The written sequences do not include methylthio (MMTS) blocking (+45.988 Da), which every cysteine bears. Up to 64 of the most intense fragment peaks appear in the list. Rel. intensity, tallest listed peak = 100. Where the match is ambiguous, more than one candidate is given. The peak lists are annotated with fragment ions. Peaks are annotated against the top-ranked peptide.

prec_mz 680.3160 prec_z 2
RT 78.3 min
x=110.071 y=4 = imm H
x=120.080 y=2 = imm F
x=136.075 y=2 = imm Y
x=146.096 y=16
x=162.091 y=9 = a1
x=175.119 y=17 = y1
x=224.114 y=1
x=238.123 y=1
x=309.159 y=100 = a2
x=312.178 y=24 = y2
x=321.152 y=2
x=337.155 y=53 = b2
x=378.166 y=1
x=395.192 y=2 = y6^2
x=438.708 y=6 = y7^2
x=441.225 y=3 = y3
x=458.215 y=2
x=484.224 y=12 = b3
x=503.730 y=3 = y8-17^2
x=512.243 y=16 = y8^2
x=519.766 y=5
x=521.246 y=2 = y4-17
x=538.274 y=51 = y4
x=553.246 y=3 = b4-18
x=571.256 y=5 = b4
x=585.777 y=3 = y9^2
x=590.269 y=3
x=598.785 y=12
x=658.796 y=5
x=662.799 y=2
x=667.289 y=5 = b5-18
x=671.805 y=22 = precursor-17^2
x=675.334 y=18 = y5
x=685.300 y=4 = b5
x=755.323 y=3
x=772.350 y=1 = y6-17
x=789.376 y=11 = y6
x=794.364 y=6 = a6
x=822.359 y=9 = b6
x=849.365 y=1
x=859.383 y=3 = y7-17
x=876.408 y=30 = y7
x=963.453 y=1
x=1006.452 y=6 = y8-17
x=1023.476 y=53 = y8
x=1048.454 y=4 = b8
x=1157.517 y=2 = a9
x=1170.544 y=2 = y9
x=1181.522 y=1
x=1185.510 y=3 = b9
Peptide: [+26.0157]-YFFSNHPEHR (90%)
Mods: an acetaldehyde adduct on the N-terminus; Bonds covered: 9 of 9; From protein: GLOBIN domain-containing protein (HPBE_LOCUS15075, A0A183G1J6); Neutral mass: 1358.617 Da

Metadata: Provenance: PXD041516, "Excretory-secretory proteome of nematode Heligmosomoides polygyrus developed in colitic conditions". Species of origin: Heligmosomoides polygyrus bakeri. Proteins were cut into peptides with trypsin. Instrument for these spectra: LTQ Orbitrap Elite.